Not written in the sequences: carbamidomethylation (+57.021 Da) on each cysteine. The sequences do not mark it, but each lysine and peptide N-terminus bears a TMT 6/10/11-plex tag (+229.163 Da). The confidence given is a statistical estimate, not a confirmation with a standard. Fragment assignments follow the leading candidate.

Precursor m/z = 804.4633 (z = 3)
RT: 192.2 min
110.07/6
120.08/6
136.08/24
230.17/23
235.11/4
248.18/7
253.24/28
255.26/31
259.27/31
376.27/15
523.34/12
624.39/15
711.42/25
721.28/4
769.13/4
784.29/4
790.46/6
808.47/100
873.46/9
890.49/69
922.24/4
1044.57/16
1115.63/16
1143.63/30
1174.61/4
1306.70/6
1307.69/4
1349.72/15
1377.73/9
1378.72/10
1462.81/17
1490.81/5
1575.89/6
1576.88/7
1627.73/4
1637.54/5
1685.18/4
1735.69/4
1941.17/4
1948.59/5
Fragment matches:
- 376.27: y(1)
- 523.34: y(2)
- 624.39: y(3)
- 711.42: y(4)
- 808.47: y(5)
- 890.49: b(5)
- 1044.57: b(7)
- 1143.63: b(8)
- 1306.70: b(9)
- 1377.73: b(10)
- 1490.81: b(11)
- 790.46: y(5)-H2O
- 873.46: b(5)-NH3
- 1115.63: a(8)
- 235.11: YA internal
- 120.08: imm(F)
- 136.08: imm(Y)
- 230.17: whole tag
Peptide: RFELDPGVYALIPSTFK (0.99)
Monoisotopic mass: 2410.3666 Da | Backbone bonds with an ion: 11 of 16 | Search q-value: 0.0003 | Protein: Uncharacterized protein (MGAL_10B042154, A0A8B6FP06) | Residues: 459-475 | Precursor neutral mass: 2410.368 Da

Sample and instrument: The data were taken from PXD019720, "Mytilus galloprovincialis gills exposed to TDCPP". Species sampled: Mytilus galloprovincialis. Sample conditions: run type: fraction series; material: gills; mixed conditions: control, solvent control (acetone) and TDCPP 10 µg/L at 7 and 28 days; extract: high pH reversed-phase peptide fraction; fraction: fraction 8. Protease used: trypsin. Which instrument? LTQ Orbitrap Elite.